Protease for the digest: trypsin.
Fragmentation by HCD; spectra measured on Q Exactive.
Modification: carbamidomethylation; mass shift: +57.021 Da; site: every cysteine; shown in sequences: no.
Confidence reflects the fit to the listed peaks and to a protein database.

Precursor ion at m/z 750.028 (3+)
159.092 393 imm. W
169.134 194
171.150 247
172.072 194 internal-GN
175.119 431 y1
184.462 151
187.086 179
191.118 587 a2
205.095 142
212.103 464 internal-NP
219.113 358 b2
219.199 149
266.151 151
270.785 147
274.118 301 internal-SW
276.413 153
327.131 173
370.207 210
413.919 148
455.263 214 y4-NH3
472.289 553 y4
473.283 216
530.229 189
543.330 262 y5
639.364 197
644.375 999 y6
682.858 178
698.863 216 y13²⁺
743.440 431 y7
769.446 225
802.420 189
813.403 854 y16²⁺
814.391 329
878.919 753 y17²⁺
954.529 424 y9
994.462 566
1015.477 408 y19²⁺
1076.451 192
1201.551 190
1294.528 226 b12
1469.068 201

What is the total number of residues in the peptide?
It contains 21 residues.

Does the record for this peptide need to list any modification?
No, there is none to report.

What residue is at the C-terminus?
The residue is arginine (R).

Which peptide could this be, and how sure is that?
FASWMGGDRDGNPNVTAPVTR 99%

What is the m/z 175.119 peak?
That peak, m/z 175.119, is y1: the last residue (R), charge 1+.

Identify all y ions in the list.
y1, y4, y5, y6, y7, y9, y13, y16, y17 and y19.

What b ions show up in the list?
b2 and b12.